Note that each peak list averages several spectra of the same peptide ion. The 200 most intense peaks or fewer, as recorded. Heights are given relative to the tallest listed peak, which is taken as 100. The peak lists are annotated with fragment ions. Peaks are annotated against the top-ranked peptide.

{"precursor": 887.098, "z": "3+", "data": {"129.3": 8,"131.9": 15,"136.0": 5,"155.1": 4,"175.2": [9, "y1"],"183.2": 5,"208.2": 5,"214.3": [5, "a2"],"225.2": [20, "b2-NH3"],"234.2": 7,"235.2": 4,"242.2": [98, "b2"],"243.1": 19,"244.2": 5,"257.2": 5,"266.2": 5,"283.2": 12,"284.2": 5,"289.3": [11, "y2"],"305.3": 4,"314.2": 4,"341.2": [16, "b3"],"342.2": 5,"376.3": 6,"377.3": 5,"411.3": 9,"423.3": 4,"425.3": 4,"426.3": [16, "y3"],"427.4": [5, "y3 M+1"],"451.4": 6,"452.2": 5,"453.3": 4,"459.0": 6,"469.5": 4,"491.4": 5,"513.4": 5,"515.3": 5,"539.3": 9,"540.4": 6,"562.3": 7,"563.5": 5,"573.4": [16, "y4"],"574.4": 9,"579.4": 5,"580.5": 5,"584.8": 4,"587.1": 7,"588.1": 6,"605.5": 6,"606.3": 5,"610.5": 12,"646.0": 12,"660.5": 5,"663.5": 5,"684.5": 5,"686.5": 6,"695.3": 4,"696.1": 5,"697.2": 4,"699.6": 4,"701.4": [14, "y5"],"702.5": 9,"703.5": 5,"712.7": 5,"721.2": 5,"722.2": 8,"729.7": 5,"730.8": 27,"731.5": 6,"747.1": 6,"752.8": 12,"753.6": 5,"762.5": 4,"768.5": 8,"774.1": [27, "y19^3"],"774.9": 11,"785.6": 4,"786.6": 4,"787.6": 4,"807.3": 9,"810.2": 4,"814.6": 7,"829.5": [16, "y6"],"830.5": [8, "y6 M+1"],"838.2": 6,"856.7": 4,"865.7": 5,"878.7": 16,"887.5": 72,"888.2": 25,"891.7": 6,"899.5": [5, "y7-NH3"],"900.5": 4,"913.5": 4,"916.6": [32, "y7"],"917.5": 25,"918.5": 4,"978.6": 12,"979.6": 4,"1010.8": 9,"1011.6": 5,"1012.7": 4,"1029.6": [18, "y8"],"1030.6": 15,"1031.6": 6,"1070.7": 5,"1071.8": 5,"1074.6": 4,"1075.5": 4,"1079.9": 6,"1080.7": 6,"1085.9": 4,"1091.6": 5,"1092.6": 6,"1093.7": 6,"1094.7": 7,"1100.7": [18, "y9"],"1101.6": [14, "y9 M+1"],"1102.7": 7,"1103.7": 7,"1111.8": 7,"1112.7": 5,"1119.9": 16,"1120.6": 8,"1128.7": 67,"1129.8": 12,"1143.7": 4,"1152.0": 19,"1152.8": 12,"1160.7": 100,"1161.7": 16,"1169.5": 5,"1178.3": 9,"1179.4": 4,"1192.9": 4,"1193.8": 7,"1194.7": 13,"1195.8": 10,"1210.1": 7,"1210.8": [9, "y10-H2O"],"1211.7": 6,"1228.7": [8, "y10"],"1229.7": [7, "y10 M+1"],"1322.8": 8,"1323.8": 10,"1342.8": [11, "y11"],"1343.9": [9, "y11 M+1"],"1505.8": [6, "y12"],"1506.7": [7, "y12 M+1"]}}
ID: LQVPGQQQM[Oxidation]QYNQALSQQFHNR
Probability correct: 0.99
PTMs: oxidation on M9
Chemical formula: C113H175N37O36S
Calculated monoisotopic mass: 2658.2721 Da
Share of listed intensity explained: 27%

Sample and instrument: Derived from Zea mays. Acquired with HCD fragmentation. The fragment scans are low resolution (about ±0.5 m/z).